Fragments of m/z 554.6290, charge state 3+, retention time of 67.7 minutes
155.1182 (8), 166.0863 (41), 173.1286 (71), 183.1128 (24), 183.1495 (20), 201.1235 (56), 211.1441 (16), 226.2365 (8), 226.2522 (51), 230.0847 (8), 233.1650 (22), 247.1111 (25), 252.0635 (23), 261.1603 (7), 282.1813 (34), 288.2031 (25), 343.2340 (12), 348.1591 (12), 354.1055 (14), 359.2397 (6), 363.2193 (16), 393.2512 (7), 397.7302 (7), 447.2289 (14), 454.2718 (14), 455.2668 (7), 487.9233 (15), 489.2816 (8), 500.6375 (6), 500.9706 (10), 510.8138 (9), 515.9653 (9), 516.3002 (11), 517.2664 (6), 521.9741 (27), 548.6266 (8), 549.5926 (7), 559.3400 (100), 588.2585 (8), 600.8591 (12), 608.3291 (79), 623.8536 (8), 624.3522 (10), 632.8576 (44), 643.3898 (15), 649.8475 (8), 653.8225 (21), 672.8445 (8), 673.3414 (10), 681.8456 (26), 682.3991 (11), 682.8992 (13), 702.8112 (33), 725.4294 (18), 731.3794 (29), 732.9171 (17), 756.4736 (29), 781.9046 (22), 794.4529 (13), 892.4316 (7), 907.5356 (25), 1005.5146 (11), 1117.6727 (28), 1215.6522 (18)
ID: VTVM[Oxidation]PIIS[Phospho]PERPVK
Chance of being right: 99%
Formula: C71H125N18O23PS
Error: +1.7 ppm
Explained intensity: 67%
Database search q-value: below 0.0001
Observed mass: 1660.865 Da
Residues whose order the peaks leave open: P5-I6, P9-R11, P12-K14
Fragment ions: {"343.2340": "y3 +PVK", "725.4294": "y6 +PER", "363.2193": "y6²⁺", "892.4316": "y7 +S[Phospho]", "1005.5146": "y8 +I", "1215.6522": "y10 +PI", "608.3291": "y10²⁺", "681.8456": "y11²⁺ +M[Oxidation]", "731.3794": "y12²⁺ +V", "487.9233": "y12³⁺", "781.9046": "y13²⁺ +T", "201.1235": "b2 +VT", "447.2289": "b4 +VM[Oxidation]", "794.4529": "y7-H3PO4", "397.7302": "y7-H3PO4²⁺", "907.5356": "y8-H3PO4", "454.2718": "y8-H3PO4²⁺", "510.8138": "y9-H3PO4²⁺", "1117.6727": "y10-H3PO4", "559.3400": "y10-H3PO4²⁺", "632.8576": "y11-H3PO4²⁺", "649.8475": "y11-CH4SO²⁺", "672.8445": "y11-H2O²⁺", "682.3991": "y12-H3PO4²⁺", "732.9171": "y13-H3PO4²⁺", "183.1128": "b2-H2O", "282.1813": "b3-H2O", "173.1286": "a2", "521.9741": "parent-H3PO4³⁺", "548.6266": "parent-H2O³⁺", "183.1495": "int(PI-CO)", "211.1441": "int(PI)", "247.1111": "int(VM[Oxidation])", "348.1591": "int(TVM[Oxidation])", "673.3414": "y11-H2O²⁺ M+1", "682.8992": "y12-H3PO4²⁺ M+1"}

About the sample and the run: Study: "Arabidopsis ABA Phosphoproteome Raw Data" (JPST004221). Organism of origin: Arabidopsis thaliana. Experimental condition: strain: Col-0; genotype: wild type; material: shoot; treatment: abscisic acid (ABA); dose: 50 µM; time: 90 min; extract: phosphopeptide enrichment (HAMMOC). Peptides were produced with trypsin as the protease. MS instrument: Q Exactive | fragmentation: HCD.